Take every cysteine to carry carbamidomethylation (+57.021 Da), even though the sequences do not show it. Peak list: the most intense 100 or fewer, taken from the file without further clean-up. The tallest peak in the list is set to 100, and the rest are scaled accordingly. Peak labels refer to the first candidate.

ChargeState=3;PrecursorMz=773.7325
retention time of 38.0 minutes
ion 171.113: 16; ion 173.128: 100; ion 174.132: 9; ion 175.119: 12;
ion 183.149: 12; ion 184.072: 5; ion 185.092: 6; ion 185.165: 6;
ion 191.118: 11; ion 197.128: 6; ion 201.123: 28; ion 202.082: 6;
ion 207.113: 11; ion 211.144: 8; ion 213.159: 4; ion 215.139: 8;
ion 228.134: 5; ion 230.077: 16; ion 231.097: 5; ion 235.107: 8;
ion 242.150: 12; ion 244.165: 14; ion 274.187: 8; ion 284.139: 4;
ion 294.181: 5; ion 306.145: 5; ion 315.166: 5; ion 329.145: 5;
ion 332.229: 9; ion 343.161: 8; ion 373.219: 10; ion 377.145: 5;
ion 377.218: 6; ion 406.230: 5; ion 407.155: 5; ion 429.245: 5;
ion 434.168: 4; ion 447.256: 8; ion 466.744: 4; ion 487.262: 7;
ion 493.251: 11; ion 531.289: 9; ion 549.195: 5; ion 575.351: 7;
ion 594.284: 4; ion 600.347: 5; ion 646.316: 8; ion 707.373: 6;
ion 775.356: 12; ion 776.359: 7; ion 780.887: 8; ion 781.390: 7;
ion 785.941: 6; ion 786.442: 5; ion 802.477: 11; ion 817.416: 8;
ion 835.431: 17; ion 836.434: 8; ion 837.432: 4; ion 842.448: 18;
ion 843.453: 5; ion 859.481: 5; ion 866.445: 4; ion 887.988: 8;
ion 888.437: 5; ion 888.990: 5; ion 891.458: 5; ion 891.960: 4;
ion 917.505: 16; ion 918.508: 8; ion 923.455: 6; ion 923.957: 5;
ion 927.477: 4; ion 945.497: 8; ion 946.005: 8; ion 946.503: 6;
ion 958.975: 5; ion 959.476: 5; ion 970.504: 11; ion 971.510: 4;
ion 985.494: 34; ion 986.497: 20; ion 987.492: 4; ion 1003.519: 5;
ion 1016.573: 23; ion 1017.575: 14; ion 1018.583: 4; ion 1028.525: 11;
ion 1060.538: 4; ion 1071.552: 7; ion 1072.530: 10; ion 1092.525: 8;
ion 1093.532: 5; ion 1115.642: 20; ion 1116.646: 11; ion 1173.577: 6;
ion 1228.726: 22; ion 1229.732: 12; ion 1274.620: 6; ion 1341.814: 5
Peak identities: 175.12 [y1], 274.19 [y2], 531.29 [y4], 646.32 [y5], 775.36 [y6], 888.44 [y7], 985.49 [y8], 493.25 [y8++], 1072.53 [y9], 1173.58 [y10], 1274.62 [y11], 594.28 [b5], 707.37 [b6], 835.43 [b7], 466.74 [b8++], 958.98 [b17++], 817.42 [b7-H2O], 215.14 [a2], 776.36 [y6 isotope], 836.43 [b7 isotope], 837.43 [b7 2nd isotope], 959.48 [b17++ isotope], 986.50 [y8 isotope], 987.49 [y8 2nd isotope]
Sequence: ELVDHIQPLTTSPLEDQEVR
Estimated probability: 99%
Close rivals: none in contention
Precursor mass error: +0.1 ppm
Matched intensity: 23%
Cleavages seen: 15 of 19
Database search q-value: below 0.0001
Protein's organism: Aliivibrio salmonicida
Order not fixed by the main ion series: E1-H5

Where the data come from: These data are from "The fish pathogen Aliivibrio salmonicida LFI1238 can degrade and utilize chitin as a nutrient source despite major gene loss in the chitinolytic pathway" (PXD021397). Origin (species): Aliivibrio salmonicida LFI1238. Sample details: strain: LFI1238; medium: minimal medium with 1% beta-chitin as sole carbon source; time: mid-exponential phase. Enzyme: trypsin. For these measurements the instrument was Q Exactive and fragmentation was done by HCD.